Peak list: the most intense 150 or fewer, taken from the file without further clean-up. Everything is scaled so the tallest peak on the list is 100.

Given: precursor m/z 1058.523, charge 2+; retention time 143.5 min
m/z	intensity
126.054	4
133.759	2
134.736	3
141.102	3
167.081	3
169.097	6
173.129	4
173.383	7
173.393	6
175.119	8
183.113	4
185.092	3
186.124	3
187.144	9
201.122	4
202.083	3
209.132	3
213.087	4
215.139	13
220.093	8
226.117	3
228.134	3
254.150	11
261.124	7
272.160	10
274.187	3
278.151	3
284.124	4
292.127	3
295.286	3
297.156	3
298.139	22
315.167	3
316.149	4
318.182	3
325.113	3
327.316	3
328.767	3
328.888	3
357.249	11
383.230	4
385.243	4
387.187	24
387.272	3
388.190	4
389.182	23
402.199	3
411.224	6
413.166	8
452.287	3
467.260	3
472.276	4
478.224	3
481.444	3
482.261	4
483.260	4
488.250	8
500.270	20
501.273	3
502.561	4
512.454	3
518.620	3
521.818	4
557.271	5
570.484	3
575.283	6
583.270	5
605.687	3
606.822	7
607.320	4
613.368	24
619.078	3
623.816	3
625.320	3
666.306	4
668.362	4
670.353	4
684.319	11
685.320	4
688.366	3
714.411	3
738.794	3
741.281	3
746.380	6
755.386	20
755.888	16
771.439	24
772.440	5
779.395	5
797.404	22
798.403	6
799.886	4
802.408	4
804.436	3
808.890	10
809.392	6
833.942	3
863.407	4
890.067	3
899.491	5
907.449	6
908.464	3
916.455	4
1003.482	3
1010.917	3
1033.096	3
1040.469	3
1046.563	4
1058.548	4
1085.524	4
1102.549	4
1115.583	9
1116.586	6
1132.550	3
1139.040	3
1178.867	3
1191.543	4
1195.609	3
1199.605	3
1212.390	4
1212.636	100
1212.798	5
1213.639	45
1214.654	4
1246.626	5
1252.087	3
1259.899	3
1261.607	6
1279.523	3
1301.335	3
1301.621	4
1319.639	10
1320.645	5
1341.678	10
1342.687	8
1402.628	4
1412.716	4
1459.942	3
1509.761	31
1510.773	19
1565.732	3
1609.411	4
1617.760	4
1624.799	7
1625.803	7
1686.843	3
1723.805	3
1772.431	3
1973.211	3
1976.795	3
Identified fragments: 175.12 -> y1, 274.19 -> y2, 387.27 -> y3, 613.37 -> y5, 714.41 -> y6, 771.44 -> y7, 899.49 -> y8, 1046.56 -> y9, 1319.64 -> y11, 808.89 -> y14(2+), 215.14 -> b2, 272.16 -> b3, 385.24 -> b4, 500.27 -> b5, 668.36 -> b7, 797.40 -> b8, 1402.63 -> b13, 1301.62 -> y11-H2O, 799.89 -> y14-H2O(2+), 254.15 -> b3-H2O, 482.26 -> b5-H2O, 779.40 -> b8-H2O, 187.14 -> a2, 357.25 -> a4, 472.28 -> a5, 284.12 -> internal DPA, 298.14 -> internal PAE, 387.19 -> internal TGLD, 413.17 -> internal DPAE, 388.19 -> internal TGLD iso1, 501.27 -> b5 iso1, 772.44 -> y7 iso1, 798.40 -> b8 iso1, 809.39 -> y14(2+) iso1, 1320.65 -> y11 iso1
Top hit: ITGLDPAEP(+15.99)C(+57.02)FQGTPELVR (90%)
Modified residues: oxidation on P9 and carbamidomethylation on C10
Formula: C92H146N24O31S
Backbone bonds with an ion: 14 of 18
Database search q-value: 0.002
Residues whose order the peaks leave open: I1-T2, P6-A7, P9-C10, P15-E16

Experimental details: Conditions of this sample: organism: human gut microbiota; material: fecal microbes (stool). Digested with trypsin. Precursors were fragmented using HCD; instrument: Orbitrap Fusion.